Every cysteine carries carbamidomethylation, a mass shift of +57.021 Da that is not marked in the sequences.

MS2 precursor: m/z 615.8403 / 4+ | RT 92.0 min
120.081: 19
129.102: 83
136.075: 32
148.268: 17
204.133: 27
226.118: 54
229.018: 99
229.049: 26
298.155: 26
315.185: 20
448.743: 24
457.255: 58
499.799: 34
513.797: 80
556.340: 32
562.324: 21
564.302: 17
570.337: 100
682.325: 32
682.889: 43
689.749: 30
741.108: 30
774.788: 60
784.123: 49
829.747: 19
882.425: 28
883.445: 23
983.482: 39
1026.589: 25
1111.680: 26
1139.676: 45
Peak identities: b(10)²⁺ = 570.337, b(9)²⁺ = 513.797, b(8)²⁺ = 457.255, internal PQ = 226.118, b(10) = 1139.676, b(12)²⁺ = 682.889, y(8) = 983.482, immonium Y = 136.075, y(5) = 682.325, y(7) = 882.425, y(2) = 204.133, a(10) = 1111.680, b(9) = 1026.589, b(8)-NH3²⁺ = 448.743
Candidate peptides:
1. KRLAACVNLIPQITSIYEWKG [probable]
Mods: only the fixed ones
Precursor mass error: -1.5 ppm
Share of listed intensity explained: 50%
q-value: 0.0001
Protein match: Protein CutA (CUTA, O60888)
Position in protein: 91-111
Organism: Homo sapiens
Precursor neutral mass: 2459.332 Da
Residues whose order the peaks leave open: K1-N8, P11-Q12, S15-I16, Y17-W19, K20-G21

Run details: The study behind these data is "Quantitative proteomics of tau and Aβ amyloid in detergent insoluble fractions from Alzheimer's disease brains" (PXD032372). The specimen is from Homo sapiens. Experimental condition: material: frontal cortex; clinical group: Alzheimer's disease. The peptides result from digestion with Lys-N. Which instrument and fragmentation? Orbitrap Eclipse and HCD.